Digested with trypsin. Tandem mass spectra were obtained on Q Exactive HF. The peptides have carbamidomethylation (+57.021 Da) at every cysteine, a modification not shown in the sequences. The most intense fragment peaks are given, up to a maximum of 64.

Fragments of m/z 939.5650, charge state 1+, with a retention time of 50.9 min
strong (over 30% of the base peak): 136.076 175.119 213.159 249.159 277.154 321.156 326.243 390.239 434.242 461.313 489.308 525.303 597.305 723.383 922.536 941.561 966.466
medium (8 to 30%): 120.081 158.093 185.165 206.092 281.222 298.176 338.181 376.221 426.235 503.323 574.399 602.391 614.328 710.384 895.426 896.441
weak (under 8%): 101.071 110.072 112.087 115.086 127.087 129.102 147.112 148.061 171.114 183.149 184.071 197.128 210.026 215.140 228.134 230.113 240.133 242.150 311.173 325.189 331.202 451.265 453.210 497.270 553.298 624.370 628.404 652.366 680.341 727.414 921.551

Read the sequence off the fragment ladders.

The precursor's neutral mass is 938.558 Da, given m/z 939.5650 and charge 1+.

y-ion series, C-terminus onward, starting at 19.018 (water plus a proton):
y1 175.119: +156.101 = R
y2 338.181: +163.062 = Y
y3 451.265: +113.084 = L/I
y4 614.328: +163.063 = Y
y5 727.414: +113.086 = L/I
Last y ion to MH+: 212.15 = maybe L/I + V; order not shown

b series read N-terminus first; origin at a proton (1.007):
b2 213.159: +212.152 = maybe L/I + V; order not shown
b3 326.243: +113.084 = L/I
b4 489.308: +163.065 = Y
b5 602.391: +113.083 = L/I
From the final b ion to the whole peptide (MH+ minus water): 319.16 = maybe R + Y; order not shown

The steps fix <gap 212.152>LYLYR, where a mass stands for residues that they leave open. Any L could be I.

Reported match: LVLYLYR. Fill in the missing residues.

212.152 Da is LV, whose residues add up to 212.152.
Calculated mass 938.559 Da; observed 938.558 Da.

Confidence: high
Peak assignments:
- imm(R-NH3), 112.087
- imm(Y), 136.076
- y(1), 175.119
- a(2), 185.165
- b(2), 213.159
- internal LY-CO, 249.159
- internal LY, 277.154
- b(3), 326.243
- y(2), 338.181
- internal VLY, 376.221
- internal LYL, 390.239
- y(3), 451.265
- a(4), 461.313
- b(4), 489.308
- internal LYLY, 553.298
- a(5), 574.399
- y(4)-NH3, 597.305
- b(5), 602.391
- y(4), 614.328
- y(5)-NH3, 710.384
- y(5), 727.414
- precursor-H2O, 921.551
- precursor-NH3, 922.536